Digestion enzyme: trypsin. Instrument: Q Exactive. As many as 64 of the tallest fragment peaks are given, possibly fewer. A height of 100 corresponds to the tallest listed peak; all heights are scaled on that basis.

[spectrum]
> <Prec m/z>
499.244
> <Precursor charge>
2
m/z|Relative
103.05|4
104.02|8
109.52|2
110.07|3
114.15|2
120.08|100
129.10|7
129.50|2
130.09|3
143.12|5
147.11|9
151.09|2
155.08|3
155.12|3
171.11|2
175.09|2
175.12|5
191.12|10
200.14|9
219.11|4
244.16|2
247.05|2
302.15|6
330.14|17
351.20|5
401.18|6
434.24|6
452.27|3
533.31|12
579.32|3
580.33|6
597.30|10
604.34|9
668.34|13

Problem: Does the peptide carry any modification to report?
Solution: Yes - cyclisation to pyroglutamate on the N-terminus and oxidation on M6.

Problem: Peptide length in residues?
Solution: The peptide is 9 residues long.

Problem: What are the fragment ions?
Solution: 120.08 [immonium F], 330.14 [b3], 668.34 [y6], 533.31 [y5-CH4SO], 597.30 [y5], 191.12 [internal AF-CO], 147.11 [y1], 604.34 [y6-CH4SO], 129.10 [y1-H2O], 401.18 [b4], 434.24 [y4-CH4SO], 302.15 [a3], 143.12 [internal AV-CO], 351.20 [y3], 219.11 [internal AF], 155.08 [a2], 130.09 [y1-NH3], 171.11 [internal AV]

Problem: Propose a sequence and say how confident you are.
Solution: [-17.0265]-QAFAVM[+15.9949]GFK (99%)

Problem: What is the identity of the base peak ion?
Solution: m/z 120.08 represents immonium F, namely the immonium ion of phenylalanine.